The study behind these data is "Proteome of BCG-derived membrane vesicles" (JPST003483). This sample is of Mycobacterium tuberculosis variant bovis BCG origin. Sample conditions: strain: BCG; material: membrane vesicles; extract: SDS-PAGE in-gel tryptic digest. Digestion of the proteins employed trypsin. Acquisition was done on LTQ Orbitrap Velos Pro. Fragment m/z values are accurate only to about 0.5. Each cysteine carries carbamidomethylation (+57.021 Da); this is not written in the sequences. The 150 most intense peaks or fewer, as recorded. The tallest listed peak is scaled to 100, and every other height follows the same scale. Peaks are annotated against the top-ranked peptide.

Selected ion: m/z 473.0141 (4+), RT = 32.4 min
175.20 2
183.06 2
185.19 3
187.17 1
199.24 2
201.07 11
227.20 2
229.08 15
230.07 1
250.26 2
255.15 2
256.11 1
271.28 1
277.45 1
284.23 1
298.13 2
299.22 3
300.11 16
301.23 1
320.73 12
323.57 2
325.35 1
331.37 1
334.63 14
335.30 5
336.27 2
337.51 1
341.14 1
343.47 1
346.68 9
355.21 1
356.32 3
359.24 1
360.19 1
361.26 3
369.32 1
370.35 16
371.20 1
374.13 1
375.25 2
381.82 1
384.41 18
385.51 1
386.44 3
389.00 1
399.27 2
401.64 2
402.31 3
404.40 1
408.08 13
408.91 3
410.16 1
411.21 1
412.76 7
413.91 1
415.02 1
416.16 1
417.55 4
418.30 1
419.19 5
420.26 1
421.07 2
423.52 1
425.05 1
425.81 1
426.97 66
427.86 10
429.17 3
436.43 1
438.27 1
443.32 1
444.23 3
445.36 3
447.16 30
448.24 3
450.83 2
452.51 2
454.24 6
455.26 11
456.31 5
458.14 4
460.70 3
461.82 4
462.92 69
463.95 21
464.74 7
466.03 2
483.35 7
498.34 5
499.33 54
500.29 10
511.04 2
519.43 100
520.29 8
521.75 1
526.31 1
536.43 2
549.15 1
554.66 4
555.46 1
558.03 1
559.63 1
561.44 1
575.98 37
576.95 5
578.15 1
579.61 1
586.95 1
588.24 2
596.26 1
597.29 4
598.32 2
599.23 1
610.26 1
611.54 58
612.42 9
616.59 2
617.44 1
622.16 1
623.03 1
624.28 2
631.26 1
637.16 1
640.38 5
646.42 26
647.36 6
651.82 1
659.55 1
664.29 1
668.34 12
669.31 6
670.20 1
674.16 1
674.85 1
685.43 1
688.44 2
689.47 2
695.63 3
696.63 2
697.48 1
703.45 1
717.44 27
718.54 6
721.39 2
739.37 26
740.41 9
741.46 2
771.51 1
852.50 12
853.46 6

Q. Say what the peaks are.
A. 175.20 [y(1) +R], 498.34 [y(4) +VSH], 740.41 [y(6) +NQ], 462.92 [y(8)++ +AI], 519.43 [y(9)++ +I], 346.68 [y(9)+++], 575.98 [y(10)++ +L], 384.41 [y(10)+++], 611.54 [y(11)++ +A], 408.08 [y(11)+++], 229.08 [b(2) +DL], 597.29 [b(5) +RDP], 668.34 [b(6) +A], 334.63 [b(6)++], 739.37 [b(7) +A], 370.35 [b(7)++], 852.50 [b(8) +L], 426.97 [b(8)++], 201.07 [a(2)], 598.32 [b(5) 13C], 669.31 [b(6) 13C], 741.46 [y(6) 13C]

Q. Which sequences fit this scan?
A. DLRDPAALIAINQVSHR [confident]